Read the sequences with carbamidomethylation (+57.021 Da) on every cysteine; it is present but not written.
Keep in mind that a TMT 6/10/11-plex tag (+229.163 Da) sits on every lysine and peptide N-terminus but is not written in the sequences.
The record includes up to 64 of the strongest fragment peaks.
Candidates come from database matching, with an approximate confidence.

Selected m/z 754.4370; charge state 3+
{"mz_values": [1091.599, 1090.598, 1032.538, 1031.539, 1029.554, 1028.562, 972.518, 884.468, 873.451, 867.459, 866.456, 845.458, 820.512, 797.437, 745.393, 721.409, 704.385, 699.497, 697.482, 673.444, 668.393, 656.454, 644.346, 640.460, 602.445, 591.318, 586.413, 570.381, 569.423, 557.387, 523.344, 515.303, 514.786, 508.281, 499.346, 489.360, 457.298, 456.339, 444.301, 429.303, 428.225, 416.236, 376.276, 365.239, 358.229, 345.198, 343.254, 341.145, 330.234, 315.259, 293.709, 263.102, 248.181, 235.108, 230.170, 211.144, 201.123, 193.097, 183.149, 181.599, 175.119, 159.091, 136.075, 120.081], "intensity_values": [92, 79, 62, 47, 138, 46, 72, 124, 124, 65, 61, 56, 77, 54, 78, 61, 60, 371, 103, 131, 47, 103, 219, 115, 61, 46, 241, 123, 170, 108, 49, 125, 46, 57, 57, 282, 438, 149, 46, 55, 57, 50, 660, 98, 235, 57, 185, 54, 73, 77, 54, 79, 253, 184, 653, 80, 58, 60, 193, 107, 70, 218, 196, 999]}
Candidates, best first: {"DAVETQVGFSWLPLLK": "secure"}
Molecular formula: C101[13C]8H171N21[15N]2O28
Calculated mass: 2260.2873 Da
Share of listed intensity explained: 44%
Source protein: Dedicator of cytokinesis 9 (Dock9, F1LSM8)
Species: Rattus norvegicus
Observed mass: 2260.289 Da
Residues the ladder does not order: G8-L12
Fragment assignments:
| m/z | ion |
|---|---|
| 120.081 | Imm-F |
| 159.091 | Imm-W |
| 230.170 | cleaved tag |
| 345.198 | b1 |
| 376.276 | y1 |
| 416.236 | b2 |
| 489.360 | y2 |
| 515.303 | b3 |
| 602.445 | y3 |
| 644.346 | b4 |
| 699.497 | y4 |
| 745.393 | b5 |
| 845.458 | a6 |
| 873.451 | b6 |
| 972.518 | b7 |

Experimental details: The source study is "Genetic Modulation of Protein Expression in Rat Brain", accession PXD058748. This sample is of Rattus norvegicus origin. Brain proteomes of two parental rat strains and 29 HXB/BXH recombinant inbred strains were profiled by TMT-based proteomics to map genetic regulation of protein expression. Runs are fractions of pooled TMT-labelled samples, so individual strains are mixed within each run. Sample details: material: whole brain. Peptides were produced with trypsin as the protease. The spectra come from Orbitrap Fusion, and fragmentation was by HCD.